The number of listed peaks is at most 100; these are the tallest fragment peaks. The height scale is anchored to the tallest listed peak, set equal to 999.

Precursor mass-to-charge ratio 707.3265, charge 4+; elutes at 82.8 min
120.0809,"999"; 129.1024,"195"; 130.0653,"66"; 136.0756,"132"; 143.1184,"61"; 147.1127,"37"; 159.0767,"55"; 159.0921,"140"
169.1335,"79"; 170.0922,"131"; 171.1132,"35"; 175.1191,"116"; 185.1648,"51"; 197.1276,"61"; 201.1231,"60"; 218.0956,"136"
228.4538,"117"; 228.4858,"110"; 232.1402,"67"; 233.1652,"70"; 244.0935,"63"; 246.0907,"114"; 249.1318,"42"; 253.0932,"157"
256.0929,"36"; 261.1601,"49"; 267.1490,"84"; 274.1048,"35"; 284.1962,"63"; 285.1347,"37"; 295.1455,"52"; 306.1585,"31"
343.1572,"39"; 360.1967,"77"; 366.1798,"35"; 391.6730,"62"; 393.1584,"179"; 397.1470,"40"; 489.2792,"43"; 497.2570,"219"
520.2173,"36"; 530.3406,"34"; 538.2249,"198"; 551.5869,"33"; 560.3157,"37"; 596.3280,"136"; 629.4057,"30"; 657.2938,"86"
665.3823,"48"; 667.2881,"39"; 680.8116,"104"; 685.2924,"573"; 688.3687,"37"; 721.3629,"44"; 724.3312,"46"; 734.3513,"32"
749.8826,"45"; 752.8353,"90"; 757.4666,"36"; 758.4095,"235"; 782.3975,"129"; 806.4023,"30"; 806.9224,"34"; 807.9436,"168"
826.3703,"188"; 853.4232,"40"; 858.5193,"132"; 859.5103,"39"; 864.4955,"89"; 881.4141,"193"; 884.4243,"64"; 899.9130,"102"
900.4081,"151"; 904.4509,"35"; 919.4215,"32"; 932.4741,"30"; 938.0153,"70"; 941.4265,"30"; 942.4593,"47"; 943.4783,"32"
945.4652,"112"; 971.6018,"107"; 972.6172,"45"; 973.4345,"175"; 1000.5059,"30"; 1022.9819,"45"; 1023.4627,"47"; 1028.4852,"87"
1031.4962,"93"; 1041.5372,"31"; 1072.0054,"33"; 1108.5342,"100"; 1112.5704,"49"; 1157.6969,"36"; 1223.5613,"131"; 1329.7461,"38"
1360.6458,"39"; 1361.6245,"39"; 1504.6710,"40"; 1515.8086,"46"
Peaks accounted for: 175.12: y1 +R | 232.14: y2 +G | 360.20: y3 +Q | 497.26: y4 +H | 249.13: y4^2 | 596.33: y5 +V | 782.40: y6 +W | 945.47: y7 +Y | 1108.53: y8 +Y | 1223.56: y9 +D | 680.81: y10^2 +H | 724.33: y11^2 +S | 1504.67: y12 +G | 752.84: y12^2 | 826.37: y13^2 +F | 899.91: y14^2 +F | 973.43: y15^2 +F | 1022.98: y16^2 +V | 253.09: b2 +HD | 366.18: b3 +L | 538.22: b5 +GD | 685.29: b6 +F | 343.16: b6^2 | 391.67: b7^2 +P | 881.41: b8 +V | 1028.49: b9 +F | 941.43: b16^2 | 520.22: b5-18 | 667.29: b6-18 | 1361.62: b12-18 | 657.29: a6 | 853.42: a8 | 143.12: internal LG-28 | 169.13: internal PV-28 | 171.11: internal LG | 197.13: internal PV | 267.15: internal FF-28 | 295.15: internal FF | 397.15: internal GSHD | 120.08: Imm-F | 136.08: Imm-Y | 159.09: Imm-W | 900.41: y14^2 M+1
Call: HDLGDFPVFFFGSHDYYWVHQGR - 99%
Modifications: none
Chemical formula: C136H172N34O34
Matched intensity: 59%
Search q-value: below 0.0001
From protein: Histone-lysine N-methyltransferase NSD3 (NSD3, Q9BZ95)
Protein positions: 993-1015

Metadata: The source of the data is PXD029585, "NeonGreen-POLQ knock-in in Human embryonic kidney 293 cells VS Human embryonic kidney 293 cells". In terms of species, the sample is from Homo sapiens. Conditions of this sample: strain: HEK-293T; material: nuclear extract; extract: mNeonGreen-Trap immunoprecipitation. The peptides come from proteins digested with trypsin. The spectra come from Orbitrap Exploris 480, and fragmentation was by HCD.